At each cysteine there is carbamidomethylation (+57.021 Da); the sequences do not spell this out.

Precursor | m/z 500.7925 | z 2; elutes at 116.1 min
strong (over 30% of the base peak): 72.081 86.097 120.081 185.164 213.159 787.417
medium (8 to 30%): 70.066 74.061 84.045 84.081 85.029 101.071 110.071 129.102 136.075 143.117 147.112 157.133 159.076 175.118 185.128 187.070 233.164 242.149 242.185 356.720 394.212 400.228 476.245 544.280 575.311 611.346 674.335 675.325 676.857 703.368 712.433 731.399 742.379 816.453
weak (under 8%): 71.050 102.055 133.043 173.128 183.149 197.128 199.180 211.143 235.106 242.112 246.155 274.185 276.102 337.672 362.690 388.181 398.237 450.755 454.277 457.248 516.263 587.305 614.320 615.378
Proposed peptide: ALLQVTEAR (0.90)
PTMs: none; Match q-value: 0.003; Measured neutral mass: 999.570 Da; Termini: one end was not made by the enzyme; Stretches of unproven order: A1-L2, T6-E7
Peak annotations:
175.118: y_1
246.155: y_2
476.245: y_4
575.311: y_5
703.368: y_6
816.453: y_7
185.128: b_2
157.133: a_2
72.081: V immonium
74.061: T immonium
84.045: E-H2O immonium
86.097: L/I immonium
101.071: Q immonium
102.055: E immonium
Probable co-eluting peptide: VILSAHFGR, charge 2, m/z 500.29; its peaks: b_2 213.159, y_4 516.263, y_5 587.305, y_6 674.335, y_7 787.417

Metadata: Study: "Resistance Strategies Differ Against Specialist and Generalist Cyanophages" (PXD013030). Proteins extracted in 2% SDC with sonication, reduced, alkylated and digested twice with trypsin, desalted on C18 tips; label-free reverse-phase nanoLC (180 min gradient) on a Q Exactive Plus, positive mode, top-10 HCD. The sample: organism: Synechococcus; treatment: cyanophage infection. Proteolytic enzyme: trypsin. Fragmentation was done with HCD.